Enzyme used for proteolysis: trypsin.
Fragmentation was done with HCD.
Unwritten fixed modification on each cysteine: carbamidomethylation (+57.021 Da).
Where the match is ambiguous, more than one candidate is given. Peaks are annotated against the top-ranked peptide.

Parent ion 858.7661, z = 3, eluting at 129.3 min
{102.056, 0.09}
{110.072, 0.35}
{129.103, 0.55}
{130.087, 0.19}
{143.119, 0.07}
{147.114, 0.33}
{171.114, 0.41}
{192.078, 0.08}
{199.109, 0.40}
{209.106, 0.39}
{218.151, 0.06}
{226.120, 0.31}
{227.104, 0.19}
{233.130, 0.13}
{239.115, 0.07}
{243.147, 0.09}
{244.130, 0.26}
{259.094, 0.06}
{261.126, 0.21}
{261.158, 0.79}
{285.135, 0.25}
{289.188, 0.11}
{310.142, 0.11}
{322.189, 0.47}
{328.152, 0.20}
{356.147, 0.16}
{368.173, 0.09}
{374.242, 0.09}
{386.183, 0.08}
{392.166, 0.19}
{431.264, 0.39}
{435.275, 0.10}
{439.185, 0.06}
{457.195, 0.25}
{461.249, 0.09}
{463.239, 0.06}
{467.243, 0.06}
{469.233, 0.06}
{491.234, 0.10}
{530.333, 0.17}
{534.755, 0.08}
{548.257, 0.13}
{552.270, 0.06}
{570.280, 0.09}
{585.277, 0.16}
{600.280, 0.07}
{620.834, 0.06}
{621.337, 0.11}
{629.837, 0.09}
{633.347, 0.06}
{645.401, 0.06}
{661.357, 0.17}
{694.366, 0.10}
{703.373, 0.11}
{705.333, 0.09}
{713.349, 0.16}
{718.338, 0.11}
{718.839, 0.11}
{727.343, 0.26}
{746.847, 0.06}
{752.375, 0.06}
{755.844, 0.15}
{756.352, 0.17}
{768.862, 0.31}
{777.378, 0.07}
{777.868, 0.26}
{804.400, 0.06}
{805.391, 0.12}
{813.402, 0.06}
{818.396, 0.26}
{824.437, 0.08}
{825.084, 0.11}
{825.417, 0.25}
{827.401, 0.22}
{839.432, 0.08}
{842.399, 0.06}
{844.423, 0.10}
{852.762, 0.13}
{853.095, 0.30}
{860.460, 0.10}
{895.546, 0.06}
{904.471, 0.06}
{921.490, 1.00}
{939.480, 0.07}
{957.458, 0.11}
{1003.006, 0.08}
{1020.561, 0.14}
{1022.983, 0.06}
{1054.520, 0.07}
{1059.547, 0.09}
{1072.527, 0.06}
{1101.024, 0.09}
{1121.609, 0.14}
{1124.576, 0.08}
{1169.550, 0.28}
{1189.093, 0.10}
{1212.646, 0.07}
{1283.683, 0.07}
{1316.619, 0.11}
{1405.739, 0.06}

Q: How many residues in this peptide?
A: The peptide is 22 residues long.

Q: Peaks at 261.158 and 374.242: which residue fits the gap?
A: Delta = 113.084; match: leucine or isoleucine (L/I) (residue mass 113.084).

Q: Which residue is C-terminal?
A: K, that is, lysine.

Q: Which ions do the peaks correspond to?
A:
y1 147.11
y2 261.16
y3 374.24
y4 431.26
y5 530.33
y7 824.44
y8 921.49
y8++ 461.25
y9 1020.56
y10 1121.61
y11++ 629.84
y12 1405.74
y12++ 703.37
y17++ 1003.01
y18++ 1059.55
y21+++ 825.08
b2 199.11
b3 328.15
b4 457.20
b5 570.28
b9 1054.52
b10 1169.55
b10++ 585.28
b11 1316.62
b12++ 727.34
b13++ 777.87
b14++ 827.40
b16++ 957.46
b17++ 1022.98
b19++ 1101.02
y1-H2O 129.10
y1-NH3 130.09
y2-H2O 243.15
y2-NH3 244.13
y8-NH3 904.47
y11-H2O++ 620.83
y12-H2O++ 694.37
y13-NH3++ 752.38
b3-H2O 310.14
b4-H2O 439.19
b5-H2O 552.27
b12-H2O++ 718.34
b13-H2O++ 768.86
b14-H2O++ 818.40
a2 171.11
p-H2O+++ 852.76
p-NH3+++ 853.10
int(PE) 227.10
int(PY-CO) 233.13
int(HT) 239.12
int(EE) 259.09
int(PY) 261.13
int(FH) 285.14
int(PEE) 356.15
int(FHT-H2O) 368.17
int(FHT) 386.18
int(PYM) 392.17
int(PEEL) 469.23
int(VPYM) 491.23
int(PYMVG) 548.26
Imm-E 102.06
Imm-H 110.07
b12-H2O++ isotope 718.84
y21+++ isotope 825.42

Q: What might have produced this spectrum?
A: TPEELQAERN[+0.9840]FHTVPYMVGINK
How sure: probable, 95%